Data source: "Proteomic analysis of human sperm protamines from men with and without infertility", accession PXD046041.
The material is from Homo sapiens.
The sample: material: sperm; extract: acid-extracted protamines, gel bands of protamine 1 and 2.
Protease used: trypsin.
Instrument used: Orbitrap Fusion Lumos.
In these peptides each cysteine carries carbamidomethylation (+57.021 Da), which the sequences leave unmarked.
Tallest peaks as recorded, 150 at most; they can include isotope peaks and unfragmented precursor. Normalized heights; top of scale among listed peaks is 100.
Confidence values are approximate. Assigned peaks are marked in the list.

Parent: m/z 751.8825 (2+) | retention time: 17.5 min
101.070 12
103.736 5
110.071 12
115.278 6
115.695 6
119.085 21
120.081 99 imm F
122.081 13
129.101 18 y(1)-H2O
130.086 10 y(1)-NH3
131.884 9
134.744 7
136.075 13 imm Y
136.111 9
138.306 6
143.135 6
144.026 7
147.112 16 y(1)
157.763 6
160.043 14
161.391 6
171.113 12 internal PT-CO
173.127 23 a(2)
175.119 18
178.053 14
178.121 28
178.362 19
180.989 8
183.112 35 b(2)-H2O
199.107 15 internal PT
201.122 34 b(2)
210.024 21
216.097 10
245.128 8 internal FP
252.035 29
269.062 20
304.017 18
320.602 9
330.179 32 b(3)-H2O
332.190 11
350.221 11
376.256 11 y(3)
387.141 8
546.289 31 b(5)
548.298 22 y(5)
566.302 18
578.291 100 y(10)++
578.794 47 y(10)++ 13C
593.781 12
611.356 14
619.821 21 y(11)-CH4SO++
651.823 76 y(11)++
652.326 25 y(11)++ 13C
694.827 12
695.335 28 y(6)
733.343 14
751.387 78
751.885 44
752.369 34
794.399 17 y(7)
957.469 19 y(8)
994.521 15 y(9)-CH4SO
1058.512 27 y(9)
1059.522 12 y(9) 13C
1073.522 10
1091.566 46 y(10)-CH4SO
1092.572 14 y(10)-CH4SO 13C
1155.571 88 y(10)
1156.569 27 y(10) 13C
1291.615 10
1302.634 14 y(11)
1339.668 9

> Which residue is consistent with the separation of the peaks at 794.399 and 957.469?
The difference is 163.070, which corresponds to tyrosine (Y), residue mass 163.063.

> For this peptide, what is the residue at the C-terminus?
K = lysine.

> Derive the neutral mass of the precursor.
Subtract 1.00728 from the m/z and multiply the result by 2: 1501.750 Da.

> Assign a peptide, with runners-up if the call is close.
* VTFPTYVM(+15.99)GDTKK - 0.99

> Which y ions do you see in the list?
y1, y3, y5, y6, y7, y8, y9, y10 and y11.

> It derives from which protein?
Isoform 3 of Calcium-binding tyrosine phosphorylation-regulated protein (CABYR, O75952-3), residues 242 to 254.

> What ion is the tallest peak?
That peak, m/z 578.291, is y(10)++: the last 10 residues (PTYVMGDTKK), charge 2+.

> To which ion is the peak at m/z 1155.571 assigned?
At m/z 1155.571 the ion is y(10), which denotes the last 10 residues (PTYVMGDTKK), charge 1+.